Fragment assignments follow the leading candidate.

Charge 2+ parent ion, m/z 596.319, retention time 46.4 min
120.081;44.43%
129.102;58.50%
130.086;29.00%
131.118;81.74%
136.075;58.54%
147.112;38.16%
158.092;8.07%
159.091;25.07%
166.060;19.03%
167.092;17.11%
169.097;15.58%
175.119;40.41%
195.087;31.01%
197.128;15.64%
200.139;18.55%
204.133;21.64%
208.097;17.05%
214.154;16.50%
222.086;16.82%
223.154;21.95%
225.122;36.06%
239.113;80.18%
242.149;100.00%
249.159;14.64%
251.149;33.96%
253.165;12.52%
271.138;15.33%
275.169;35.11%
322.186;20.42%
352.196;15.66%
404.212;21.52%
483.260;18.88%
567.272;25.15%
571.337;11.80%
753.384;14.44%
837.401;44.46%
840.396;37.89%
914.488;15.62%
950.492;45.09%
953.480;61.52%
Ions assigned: 147.112 y1 +K; 204.133 y2 +G; 275.169 y3 +A; 404.212 y4 +E; 567.272 y5 +Y; 837.401 y8 +GNV; 950.492 y9 +I; 242.149 b2 +LQ; 129.102 y1-H2O; 130.086 y1-NH3; 225.122 b2-NH3; 214.154 a2; 271.138 GNV internal; 136.075 imm. Y
Leading candidate: LQIGNVYEAGK
How sure: 50%
Also possible: LQLGNVYEAGK (prob. 50%)
Mass alone cannot separate the I and L versions.
Precursor neutral mass: 1190.623 Da

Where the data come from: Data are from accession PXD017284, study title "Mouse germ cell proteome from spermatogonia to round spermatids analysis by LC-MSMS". The sample comes from Mus musculus. Recorded for this sample: material: male germ cells; fraction: fraction 3. Protein digestion was performed with trypsin. The measurements used Q Exactive HF as the mass spectrometer and HCD for fragmentation.